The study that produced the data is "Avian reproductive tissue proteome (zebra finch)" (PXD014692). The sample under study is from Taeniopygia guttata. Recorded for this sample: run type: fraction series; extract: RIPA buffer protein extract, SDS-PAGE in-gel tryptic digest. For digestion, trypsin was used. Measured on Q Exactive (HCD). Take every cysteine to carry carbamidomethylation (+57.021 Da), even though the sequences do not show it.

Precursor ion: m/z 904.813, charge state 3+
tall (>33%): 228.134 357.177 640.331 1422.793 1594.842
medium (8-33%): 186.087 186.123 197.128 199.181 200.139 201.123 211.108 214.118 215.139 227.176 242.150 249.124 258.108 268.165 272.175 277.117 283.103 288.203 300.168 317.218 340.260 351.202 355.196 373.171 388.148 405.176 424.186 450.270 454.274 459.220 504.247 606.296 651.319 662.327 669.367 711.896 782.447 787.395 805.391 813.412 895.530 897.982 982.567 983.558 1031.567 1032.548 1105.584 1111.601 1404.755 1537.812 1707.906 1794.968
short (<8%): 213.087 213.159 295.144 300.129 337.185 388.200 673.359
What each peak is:
317.218 y3
454.274 y4
669.367 y6
782.447 y7
895.530 y8
982.567 y9
1111.601 y10
1422.793 y13
711.896 y13^2
1537.812 y14
1594.842 y15
1707.906 y16
1794.968 y17
897.982 y17^2
1031.567 y20^2
228.134 b2
357.177 b3
504.247 b4
651.319 b5
211.108 b2-NH3
200.139 a2
197.128 TL-H2O internal
199.181 LL-CO internal
201.123 SL internal
213.087 DP internal
215.139 TL internal
227.176 LL internal
249.124 EF-CO internal
258.108 QE internal
268.165 PAV internal
277.117 EF internal
295.144 FF internal
355.196 PAVS internal
373.171 SLGD internal
405.176 QEF internal
424.186 EFF internal
Likeliest peptide: VQEFFPAVSLGDPTLESLLSQHGLK (confidence 99%)
Modified residues: none | Monoisotopic mass: 2711.4170 Da | Share of listed intensity explained: 71% | Bond coverage: 16 of 24 | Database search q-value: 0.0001 | Protein: Lipase maturation factor 2 (LMF2, A0A674H0K9) | Position in protein: 594-618 | Taxon: Taeniopygia guttata | Order taken from the database: V1-Q2, P6-V8, P13-L15, S20-Q21, G23-K25